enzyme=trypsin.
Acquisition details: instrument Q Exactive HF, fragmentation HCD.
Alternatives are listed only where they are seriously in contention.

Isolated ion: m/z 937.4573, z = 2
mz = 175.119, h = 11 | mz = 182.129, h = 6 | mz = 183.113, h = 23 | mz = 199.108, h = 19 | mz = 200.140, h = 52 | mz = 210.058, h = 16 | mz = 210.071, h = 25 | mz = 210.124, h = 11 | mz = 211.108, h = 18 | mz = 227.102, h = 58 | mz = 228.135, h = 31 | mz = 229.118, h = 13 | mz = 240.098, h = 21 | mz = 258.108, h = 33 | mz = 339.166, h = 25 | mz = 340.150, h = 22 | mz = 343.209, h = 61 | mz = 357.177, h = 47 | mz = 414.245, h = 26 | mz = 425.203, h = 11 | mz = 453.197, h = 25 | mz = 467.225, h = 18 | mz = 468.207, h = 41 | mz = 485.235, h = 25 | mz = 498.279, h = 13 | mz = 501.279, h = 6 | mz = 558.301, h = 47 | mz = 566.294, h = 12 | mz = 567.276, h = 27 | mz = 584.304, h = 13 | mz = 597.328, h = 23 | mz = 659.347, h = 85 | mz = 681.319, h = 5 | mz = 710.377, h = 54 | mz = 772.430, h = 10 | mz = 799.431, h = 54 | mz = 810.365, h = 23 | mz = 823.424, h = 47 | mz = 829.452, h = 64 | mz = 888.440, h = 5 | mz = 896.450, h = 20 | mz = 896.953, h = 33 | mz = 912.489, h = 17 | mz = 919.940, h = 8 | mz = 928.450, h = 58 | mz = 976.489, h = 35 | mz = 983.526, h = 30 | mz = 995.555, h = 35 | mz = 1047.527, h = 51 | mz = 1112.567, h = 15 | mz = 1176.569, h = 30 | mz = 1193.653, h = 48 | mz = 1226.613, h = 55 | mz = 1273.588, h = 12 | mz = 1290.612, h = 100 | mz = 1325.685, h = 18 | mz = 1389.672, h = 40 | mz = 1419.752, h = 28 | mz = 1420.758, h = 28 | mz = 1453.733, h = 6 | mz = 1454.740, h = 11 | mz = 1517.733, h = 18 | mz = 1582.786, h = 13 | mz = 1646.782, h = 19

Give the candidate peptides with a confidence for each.
QVEQVNEAM[Oxidation]GITGSAPAR, probability 99%

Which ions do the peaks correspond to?
y1+ 175.12; y3+ 343.21; y4+ 414.25; y5+ 501.28; y6+ 558.30; y7+ 659.35; y8+ 772.43; y9+ 829.45; y10+ 976.49; y11+ 1047.53; y12+ 1176.57; y13+ 1290.61; y14+ 1389.67; y15+ 1517.73; y16+ 1646.78; b2+ 228.14; b3+ 357.18; b4+ 485.24; b5+ 584.30; y10-CH4SO+ 912.49; y11-CH4SO+ 983.53; y12-CH4SO+ 1112.57; y13-CH4SO+ 1226.61; y13-NH3+ 1273.59; y14-CH4SO+ 1325.69; y15-CH4SO+ 1453.73; y16-CH4SO+ 1582.79; b2-H2O+ 210.12; b2-NH3+ 211.11; b3-H2O+ 339.17; b3-NH3+ 340.15; b4-H2O+ 467.23; b4-NH3+ 468.21; b5-H2O+ 566.29; b5-NH3+ 567.28; b6-NH3+ 681.32; b7-NH3+ 810.37; a2+ 200.14; precursor-H2O++ 928.45; internal VE 229.12; internal EQ-H2O 240.10; internal EQ 258.11

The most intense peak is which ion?
That's y13+ at m/z 1290.612, in other words the last 13 residues (NEAMGITGSAPAR), charge 1+.